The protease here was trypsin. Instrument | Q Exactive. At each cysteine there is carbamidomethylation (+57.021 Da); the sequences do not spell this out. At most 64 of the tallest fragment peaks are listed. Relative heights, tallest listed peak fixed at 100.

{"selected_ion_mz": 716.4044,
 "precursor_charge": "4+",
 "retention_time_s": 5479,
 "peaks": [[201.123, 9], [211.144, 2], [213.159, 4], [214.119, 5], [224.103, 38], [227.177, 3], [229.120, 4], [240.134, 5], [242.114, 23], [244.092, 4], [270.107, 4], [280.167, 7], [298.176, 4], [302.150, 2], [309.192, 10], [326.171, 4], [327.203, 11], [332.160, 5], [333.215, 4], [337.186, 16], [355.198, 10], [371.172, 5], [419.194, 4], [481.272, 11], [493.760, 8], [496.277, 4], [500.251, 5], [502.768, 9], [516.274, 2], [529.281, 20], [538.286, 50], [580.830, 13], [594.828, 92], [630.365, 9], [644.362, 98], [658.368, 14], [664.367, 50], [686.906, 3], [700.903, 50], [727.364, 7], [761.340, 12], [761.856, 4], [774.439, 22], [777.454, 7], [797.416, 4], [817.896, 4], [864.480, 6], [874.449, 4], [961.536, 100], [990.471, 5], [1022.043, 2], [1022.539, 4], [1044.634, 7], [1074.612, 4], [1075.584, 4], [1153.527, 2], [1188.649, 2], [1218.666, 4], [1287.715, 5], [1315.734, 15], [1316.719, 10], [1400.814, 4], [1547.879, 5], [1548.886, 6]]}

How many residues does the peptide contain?
28 amino acid residues.

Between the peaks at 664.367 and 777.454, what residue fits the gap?
gap=113.087; residue=leucine or isoleucine (L/I); residue mass=113.084

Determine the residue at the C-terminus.
Lysine, symbol K.

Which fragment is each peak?
333.22 is y3 | 496.28 is y4 | 664.37 is y6 | 777.45 is y7 | 864.48 is y8 | 961.54 is y9 | 481.27 is y9++ | 1074.61 is y10 | 1218.67 is y12 | 1315.73 is y13 | 658.37 is y13++ | 502.77 is b10++ | 538.29 is b11++ | 1188.65 is b12 | 594.83 is b12++ | 1287.72 is b13 | 644.36 is b13++ | 1400.81 is b14 | 700.90 is b14++ | 1547.88 is b15 | 774.44 is b15++ | 493.76 is b10-H2O++ | 529.28 is b11-H2O++ | 201.12 is int(SL) | 211.14 is int(PL) | 213.16 is int(LV) | 224.10 is int(PGS-H2O) | 242.11 is int(PGS) | 280.17 is int(SLP-H2O) | 298.18 is int(SLP) | 302.15 is int(FPG) | 332.16 is int(PAY) | 355.20 is int(PGSL) | 419.19 is int(PAYS) | 1548.89 is b15 isotope

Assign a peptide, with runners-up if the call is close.
ARAPLHAEGTALVLFPGSLPSIPAYSVK
Confidence in the match: 99%

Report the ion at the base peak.
m/z 961.536 is labelled y9, which refers to the last 9 residues (PSIPAYSVK), charge 1+.

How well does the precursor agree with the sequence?
The theoretical value, m/z 716.4024, yields a relative error of +2.8 ppm.

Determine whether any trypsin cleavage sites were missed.
1 missed, following R2.